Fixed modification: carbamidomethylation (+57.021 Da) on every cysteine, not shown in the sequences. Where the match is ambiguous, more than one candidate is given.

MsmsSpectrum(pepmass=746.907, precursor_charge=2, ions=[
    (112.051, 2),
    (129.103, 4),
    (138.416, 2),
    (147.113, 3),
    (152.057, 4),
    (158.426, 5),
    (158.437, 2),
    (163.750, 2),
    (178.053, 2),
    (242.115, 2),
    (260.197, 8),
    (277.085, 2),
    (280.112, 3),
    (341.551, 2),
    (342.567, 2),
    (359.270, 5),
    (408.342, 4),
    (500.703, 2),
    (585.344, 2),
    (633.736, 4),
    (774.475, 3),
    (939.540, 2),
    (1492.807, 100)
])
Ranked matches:
- ASTAMEKSNTIVLK | 0.90
Modifications: none; Elemental formula: C63H113N17O22S; Explained intensity: 74%; Bond coverage: 4 of 13; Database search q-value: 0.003; Organism: Escherichia coli; Observed mass: 1491.799 Da; Order not shown by the fragments: A1-K7, S8-I11
Fragment assignments: 129.103 [y1-H2O], 147.113 [y1], 242.115 [b3-H2O], 260.197 [y2], 359.270 [y3], 774.475 [y7], 1492.807 [parent]

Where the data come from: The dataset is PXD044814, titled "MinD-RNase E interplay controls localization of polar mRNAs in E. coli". Source organism: Escherichia coli. Conditions of this sample: strain: chi1488 (minicell-producing); material: minicells (cell poles); extract: anti-GFP pull-down of MS2-GFP-bound RNA, on-bead tryptic digest. Proteolysis was carried out with trypsin. The peptides were measured on Q Exactive Plus. Peaks come from MaxQuant's processed lists, in which most multiply charged fragments are given as 1+.